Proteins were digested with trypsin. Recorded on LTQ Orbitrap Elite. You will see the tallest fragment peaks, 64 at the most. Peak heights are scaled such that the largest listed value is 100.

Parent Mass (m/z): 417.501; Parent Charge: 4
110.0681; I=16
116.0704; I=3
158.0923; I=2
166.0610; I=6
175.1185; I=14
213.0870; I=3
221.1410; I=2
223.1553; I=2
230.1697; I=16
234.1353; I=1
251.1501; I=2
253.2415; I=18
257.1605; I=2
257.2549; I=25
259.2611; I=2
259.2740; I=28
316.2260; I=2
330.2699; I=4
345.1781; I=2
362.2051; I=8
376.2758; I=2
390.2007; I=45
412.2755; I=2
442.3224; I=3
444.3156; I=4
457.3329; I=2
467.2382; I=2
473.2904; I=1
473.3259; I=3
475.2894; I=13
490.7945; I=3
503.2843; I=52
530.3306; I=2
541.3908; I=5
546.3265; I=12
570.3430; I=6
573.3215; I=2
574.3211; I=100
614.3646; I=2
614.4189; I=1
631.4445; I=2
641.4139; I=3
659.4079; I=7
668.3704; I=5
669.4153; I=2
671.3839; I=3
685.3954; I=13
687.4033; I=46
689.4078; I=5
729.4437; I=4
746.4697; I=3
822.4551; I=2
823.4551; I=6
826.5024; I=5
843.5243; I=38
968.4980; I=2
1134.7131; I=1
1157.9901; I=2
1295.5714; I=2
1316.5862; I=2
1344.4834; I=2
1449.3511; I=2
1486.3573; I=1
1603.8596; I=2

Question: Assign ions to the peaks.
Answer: {"y1": 175.1185, "y3": 631.4445, "y3^2": 316.2260, "y4": 746.4697, "y5": 843.5243, "y6^2": 490.7945, "b1": 390.2007, "b2": 503.2843, "b3": 574.3211, "b4": 687.4033, "y1-17": 158.0923, "y2-17": 257.1605, "y3-17": 614.4189, "y4-17": 729.4437, "y5-17": 826.5024, "a1": 362.2051, "a2": 475.2894, "a3": 546.3265, "a4": 659.4079, "int(PD)": 213.0870, "int(IH-28)": 223.1553, "int(IH)": 251.1501, "int(K(tmt)V)": 457.3329, "int(DK(tmt))": 473.2904, "int(PDK(tmt))": 570.3430, "int(PDK(tmt)V)": 669.4153, "tag ion": 230.1697}

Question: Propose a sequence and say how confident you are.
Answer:
1. (tmt)-C(cam)LAIHPDK(tmt)VR, 0.99

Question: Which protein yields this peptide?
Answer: Echinoderm microtubule-associated protein-like 1/2 (MGAL_10B062815, A0A8B6GX62), residues 277 to 286.

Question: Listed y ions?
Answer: y1, y3, y4, y5 and y6.

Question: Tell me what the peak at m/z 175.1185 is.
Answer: m/z 175.1185 is assigned as y1, that is, the last residue (R), charge 1+.